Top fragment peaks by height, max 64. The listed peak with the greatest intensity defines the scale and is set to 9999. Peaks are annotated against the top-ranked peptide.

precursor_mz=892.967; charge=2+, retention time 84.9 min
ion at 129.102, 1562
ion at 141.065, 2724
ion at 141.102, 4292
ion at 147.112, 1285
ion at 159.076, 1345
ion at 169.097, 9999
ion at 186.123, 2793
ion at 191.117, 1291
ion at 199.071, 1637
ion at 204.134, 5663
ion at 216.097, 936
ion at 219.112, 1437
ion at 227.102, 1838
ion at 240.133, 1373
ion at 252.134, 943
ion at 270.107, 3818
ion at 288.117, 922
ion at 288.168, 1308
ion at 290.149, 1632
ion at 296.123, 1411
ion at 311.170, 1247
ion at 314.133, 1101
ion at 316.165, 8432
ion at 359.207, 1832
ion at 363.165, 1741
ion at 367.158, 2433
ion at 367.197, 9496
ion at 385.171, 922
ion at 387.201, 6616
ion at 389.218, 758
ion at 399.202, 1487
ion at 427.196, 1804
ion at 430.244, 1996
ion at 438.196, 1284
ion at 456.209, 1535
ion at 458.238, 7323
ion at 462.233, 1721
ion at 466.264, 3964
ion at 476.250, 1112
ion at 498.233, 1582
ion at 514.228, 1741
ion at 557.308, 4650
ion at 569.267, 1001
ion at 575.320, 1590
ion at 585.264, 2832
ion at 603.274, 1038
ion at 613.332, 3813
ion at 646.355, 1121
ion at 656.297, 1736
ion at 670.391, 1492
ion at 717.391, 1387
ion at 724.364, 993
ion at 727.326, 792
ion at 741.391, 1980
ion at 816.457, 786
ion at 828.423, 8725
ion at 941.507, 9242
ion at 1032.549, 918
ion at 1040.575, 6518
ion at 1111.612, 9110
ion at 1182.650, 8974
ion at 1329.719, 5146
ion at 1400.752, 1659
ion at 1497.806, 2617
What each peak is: y1 = 147.112, y2 = 204.134, y3 = 367.197, y4 = 466.264, y5 = 613.332, y6 = 741.391, y7 = 828.423, y8 = 941.507, y9 = 1040.575, y10 = 1111.612, y11 = 1182.650, y12 = 1329.719, y13 = 1400.752, y14 = 1497.806, b2 = 159.076, b3 = 288.117, b4 = 385.171, b5 = 456.209, b6 = 603.274, y1-H2O = 129.102, y2-H2O = 186.123, y6-NH3 = 724.364, b2-H2O = 141.065, b3-H2O = 270.107, b4-H2O = 367.158, b5-H2O = 438.196, b6-H2O = 585.264, b7-H2O = 656.297, internal PA-CO = 141.102, internal PA = 169.097, internal AF-CO = 191.117, internal SQ = 216.097, internal AF = 219.112, internal EP = 227.102, internal AFA = 290.149, internal SEP-H2O = 296.123, internal SEP = 314.133, internal PAF = 316.165, internal SQF = 363.165, internal PAFA = 387.201, internal FAAV = 389.218, internal PAFAA = 458.238, internal SQFV = 462.233, internal LSQF = 476.250, internal PAFAAV = 557.308
Top hit: ASEPAFAAVLSQFVYGK (confidence 0.99)
Mods: none
Formula: C84H125N19O24
Calculated mass: 1783.9145 Da
Share of listed intensity explained: 86%
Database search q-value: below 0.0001
Protein's organism: Phaeodactylum tricornutum
Observed mass: 1783.919 Da

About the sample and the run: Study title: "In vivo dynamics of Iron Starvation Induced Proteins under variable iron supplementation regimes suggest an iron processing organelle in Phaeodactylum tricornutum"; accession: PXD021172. The sample was prepared from Phaeodactylum tricornutum. Conditions of this sample: material: cells. Enzyme used for proteolysis: trypsin. The mass spectrometer used for acquisition was Q Exactive Plus.